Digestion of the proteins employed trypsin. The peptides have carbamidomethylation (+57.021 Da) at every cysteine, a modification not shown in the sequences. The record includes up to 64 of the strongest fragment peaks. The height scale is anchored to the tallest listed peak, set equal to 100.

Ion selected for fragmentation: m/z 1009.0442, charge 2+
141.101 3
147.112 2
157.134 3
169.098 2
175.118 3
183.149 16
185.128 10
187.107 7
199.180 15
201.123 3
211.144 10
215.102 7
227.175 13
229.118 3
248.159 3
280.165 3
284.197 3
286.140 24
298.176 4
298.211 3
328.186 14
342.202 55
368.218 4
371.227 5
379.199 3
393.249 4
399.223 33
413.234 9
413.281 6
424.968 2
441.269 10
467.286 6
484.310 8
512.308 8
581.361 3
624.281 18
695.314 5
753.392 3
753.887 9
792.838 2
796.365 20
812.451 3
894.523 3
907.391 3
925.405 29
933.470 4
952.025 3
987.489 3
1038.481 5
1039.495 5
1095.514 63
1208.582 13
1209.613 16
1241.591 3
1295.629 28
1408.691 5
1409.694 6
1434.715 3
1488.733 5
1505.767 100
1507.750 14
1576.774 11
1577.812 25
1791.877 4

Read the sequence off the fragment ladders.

With m/z 1009.0442 and charge 2+, the precursor has a neutral mass of 2016.074 Da.

The y ladder begins at 19.018 (water plus a proton) and is read from the C-terminus:
y1 147.112: +128.094 = K
y2 248.159: +101.047 = T
y3 379.199: +131.040 = M
y? 624.281: +245.082 = possibly M + N
y? 695.314: +71.033 = A
y? 796.365: +101.051 = T
y? 925.405: +129.040 = E
y? 1038.481: +113.076 = L/I
y? 1095.514: +57.033 = G
y? 1208.582: +113.068 = L/I
y? 1295.629: +87.047 = S
y? 1505.767: +210.138 = possibly L/I + P
Between the last y ion and the whole peptide (MH+): 511.31 = a stretch of undetermined residues

From a start of one proton (1.007), the b ions read from the N-terminal end:
b2 227.175: +226.168 = a mass that would fit L/I + L/I
b3 342.202: +115.027 = D
b4 441.269: +99.067 = V
b5 512.308: +71.039 = A

Result: {226.168}DVA{210.138}SLGLETA{245.082}MTK, incomplete where a mass is shown. Each L may be isoleucine.

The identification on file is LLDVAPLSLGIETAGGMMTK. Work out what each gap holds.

Gap 226.168 -> LL (226.168)
Gap 210.138 -> PL (210.137)
Gap 245.082 -> GGM (245.083)
Peptide mass: 2016.064 Da (calculated).

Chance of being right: 99%
Fragment matches: 147.11 (y1 +K), 248.16 (y2 +T), 379.20 (y3 +M), 624.28 (y6 +GGM), 695.31 (y7 +A), 796.37 (y8 +T), 925.41 (y9 +E), 1038.48 (y10 +I), 1095.51 (y11 +G), 1208.58 (y12 +L), 1295.63 (y13 +S), 1408.69 (y14 +L), 1505.77 (y15 +P), 753.39 (y15²⁺), 227.18 (b2 +LL), 342.20 (b3 +D), 441.27 (b4 +V), 512.31 (b5 +A), 907.39 (y9-H2O), 1488.73 (y15-NH3), 199.18 (a2), 484.31 (a5), 141.10 (int. AP-CO), 169.10 (int. AP), 183.15 (int. PL-CO), 187.11 (int. DV-CO), 201.12 (int. LS), 211.14 (int. PL), 215.10 (int. DV), 229.12 (int. LD), 280.17 (int. PLS-H2O), 284.20 (int. LGI), 286.14 (int. DVA), 298.18 (int. PLS), 328.19 (int. LDV), 371.23 (int. LSLG), 399.22 (int. LDVA), 413.23 (int. LGIE), 581.36 (int. PLSLGI), 1409.69 (y14+i)